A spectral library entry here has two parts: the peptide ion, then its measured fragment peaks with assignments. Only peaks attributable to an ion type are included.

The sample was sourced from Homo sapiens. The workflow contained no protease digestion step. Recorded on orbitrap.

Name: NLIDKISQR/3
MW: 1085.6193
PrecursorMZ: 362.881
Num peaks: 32
84.05 4 Imm-Q-NH3
84.08 11 Imm-K-NH3
86.10 100 Imm-L/I
88.04 7 Imm-D
101.07 1 Imm-Q
112.09 1 Imm-R-NH3
175.12 11 y1
183.11 14 internal IS-H2O
195.61 1 y3²⁺
199.18 7 internal LI-CO
200.14 43 a2
201.12 5 internal IS
211.11 1 b2-NH3
227.17 1 internal LI
228.13 6 b2
229.12 3 internal ID
244.13 9 internal DK
286.15 2 y2-NH3
287.17 3 y7³⁺
303.18 6 y2
307.69 11 y5-NH3²⁺
357.21 4 internal IDK
372.20 1 y3-H2O
373.18 2 y3-NH3
390.21 52 y3
486.80 4 y8²⁺
503.29 41 y4
631.39 36 y5
728.40 9 y6-H2O
746.42 79 y6
841.49 7 y7-H2O
859.50 31 y7
Chance of being right: 99%